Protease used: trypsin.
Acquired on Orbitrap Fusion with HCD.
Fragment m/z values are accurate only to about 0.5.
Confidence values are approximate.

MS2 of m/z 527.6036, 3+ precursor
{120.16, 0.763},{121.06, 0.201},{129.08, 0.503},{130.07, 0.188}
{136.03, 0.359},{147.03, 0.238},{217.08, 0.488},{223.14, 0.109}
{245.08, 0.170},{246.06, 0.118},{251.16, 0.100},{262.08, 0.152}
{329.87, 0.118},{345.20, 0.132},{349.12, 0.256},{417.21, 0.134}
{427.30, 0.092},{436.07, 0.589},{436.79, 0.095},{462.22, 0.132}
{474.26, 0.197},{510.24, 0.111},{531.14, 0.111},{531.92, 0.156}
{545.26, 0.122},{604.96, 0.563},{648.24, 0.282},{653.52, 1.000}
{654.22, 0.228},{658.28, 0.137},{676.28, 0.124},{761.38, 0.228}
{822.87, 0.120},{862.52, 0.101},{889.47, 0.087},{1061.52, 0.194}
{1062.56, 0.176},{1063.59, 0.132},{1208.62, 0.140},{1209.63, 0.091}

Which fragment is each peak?
y1+ +K = 147.03, y2+ +D = 262.08, y3+ +S = 349.12, y4+ +I = 462.22, y6+ +GE = 648.24, y7+ +L = 761.38, y8+ +K = 889.47, y10+ +GD = 1061.52, y10++ = 531.14, y11+ +F = 1208.62, y11++ = 604.96, y12++ +P = 653.52, y12+++ = 436.07, y2-NH3+ = 245.08, a4+ = 345.20, b2+ or y1-H2O+ = 129.08, imm(F) = 120.16, y11+ isotope = 1209.63

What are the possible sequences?
AGFPFGDKLGEISDK
Confidence: 0.99

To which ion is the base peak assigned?
The m/z 653.52 peak is y12++, meaning the last 12 residues (PFGDKLGEISDK), charge 2+.

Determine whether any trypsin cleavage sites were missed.
The chain stayed uncut after K8, which makes 1.

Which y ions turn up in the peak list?
y1, y2, y3, y4, y6, y7, y8, y10, y11 and y12.

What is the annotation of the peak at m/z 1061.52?
The identity of the m/z 1061.52 peak is y10+: the last 10 residues (GDKLGEISDK), charge 1+.